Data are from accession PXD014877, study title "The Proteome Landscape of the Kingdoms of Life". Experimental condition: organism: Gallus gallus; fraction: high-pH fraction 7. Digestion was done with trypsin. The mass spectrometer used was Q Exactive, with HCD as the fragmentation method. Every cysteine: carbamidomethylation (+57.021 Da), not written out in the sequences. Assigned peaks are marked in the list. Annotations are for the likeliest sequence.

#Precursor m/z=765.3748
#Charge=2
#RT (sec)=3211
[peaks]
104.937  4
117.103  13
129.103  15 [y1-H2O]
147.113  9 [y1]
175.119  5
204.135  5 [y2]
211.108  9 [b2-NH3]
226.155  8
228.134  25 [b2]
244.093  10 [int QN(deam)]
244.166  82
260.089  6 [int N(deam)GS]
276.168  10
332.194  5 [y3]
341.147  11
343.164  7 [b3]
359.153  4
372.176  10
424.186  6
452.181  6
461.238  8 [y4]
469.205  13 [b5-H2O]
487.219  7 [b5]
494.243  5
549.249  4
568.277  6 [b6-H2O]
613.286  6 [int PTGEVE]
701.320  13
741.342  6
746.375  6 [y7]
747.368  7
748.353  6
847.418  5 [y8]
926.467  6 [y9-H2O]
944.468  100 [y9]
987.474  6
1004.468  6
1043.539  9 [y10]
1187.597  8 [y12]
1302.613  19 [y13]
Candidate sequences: {"VQN(deam)GSVPTGEVEQGK": "99%"}
PTMs: deamidation on N3
Molecular formula: C63H104N18O26
Monoisotopic mass: 1528.7369 Da
Explained intensity: 57%
Bond coverage: 10 of 14
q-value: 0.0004
Species: Gallus gallus
Neutral mass: 1528.735 Da
Order not fixed by the main ion series: V1-Q2, G4-S5, G9-V11